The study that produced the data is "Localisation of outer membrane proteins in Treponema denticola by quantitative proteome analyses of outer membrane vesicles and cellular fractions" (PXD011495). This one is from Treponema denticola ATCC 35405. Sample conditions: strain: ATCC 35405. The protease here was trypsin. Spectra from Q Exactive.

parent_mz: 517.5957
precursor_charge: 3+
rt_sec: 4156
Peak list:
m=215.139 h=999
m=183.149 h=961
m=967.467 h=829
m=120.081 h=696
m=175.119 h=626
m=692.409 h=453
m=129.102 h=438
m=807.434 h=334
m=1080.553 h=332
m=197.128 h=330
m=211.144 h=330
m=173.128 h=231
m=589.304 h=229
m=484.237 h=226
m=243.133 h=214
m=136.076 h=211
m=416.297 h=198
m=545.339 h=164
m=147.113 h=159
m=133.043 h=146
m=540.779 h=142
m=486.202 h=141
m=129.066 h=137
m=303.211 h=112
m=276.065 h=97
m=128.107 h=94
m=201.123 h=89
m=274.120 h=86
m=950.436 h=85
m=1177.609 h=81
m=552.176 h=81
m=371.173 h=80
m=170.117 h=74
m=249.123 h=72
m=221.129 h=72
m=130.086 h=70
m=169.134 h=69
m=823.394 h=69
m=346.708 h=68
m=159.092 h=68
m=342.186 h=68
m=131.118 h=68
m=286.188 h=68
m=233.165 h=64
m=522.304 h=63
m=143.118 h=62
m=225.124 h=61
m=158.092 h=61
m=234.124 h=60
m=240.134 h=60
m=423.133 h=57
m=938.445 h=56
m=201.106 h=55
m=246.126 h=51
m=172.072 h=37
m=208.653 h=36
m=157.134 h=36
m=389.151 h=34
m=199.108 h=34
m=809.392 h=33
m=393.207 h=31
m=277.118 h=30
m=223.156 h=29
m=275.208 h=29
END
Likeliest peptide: EIMPLC[+57.0215]DFEIKR
Assignment confidence: 0.99
Modifications: carbamidomethylation on C6
Molecular formula: C68H111N17O20S2
Monoisotopic mass: 1549.7633 Da
Bonds covered: 10 of 11
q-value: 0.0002
From protein: ABC transporter, ATP-binding protein (TDE_0182, Q73RA9)
Species: Treponema denticola
Neutral mass: 1549.765 Da
Residues whose order the peaks leave open: E1-I2
Ion assignments:
120.081  imm. F
133.043  imm. C(cam)
158.092  y1-17
175.119  y1
183.149  int. PL-28
208.653  y3(2+)
211.144  int. PL
215.139  a2
225.124  b2-18
243.133  b2
246.126  int. LC[+57.0215]-28
249.123  int. FE-28
274.120  int. LC[+57.0215]
276.065  int. C[+57.0215]D
277.118  int. FE
286.188  y2-17
303.211  y2
342.186  int. IMP
346.708  y5(2+)
371.173  int. PLC[+57.0215]
389.151  int. LC[+57.0215]D
393.207  y9(3+)
416.297  y3
423.133  int. C[+57.0215]DF
484.237  y7(2+)
486.202  int. PLC[+57.0215]D
540.779  y8(2+)
545.339  y4
552.176  int. C[+57.0215]DFE
589.304  y9(2+)
692.409  y5
807.434  y6
950.436  y7-17
967.467  y7
1080.553  y8
1177.609  y9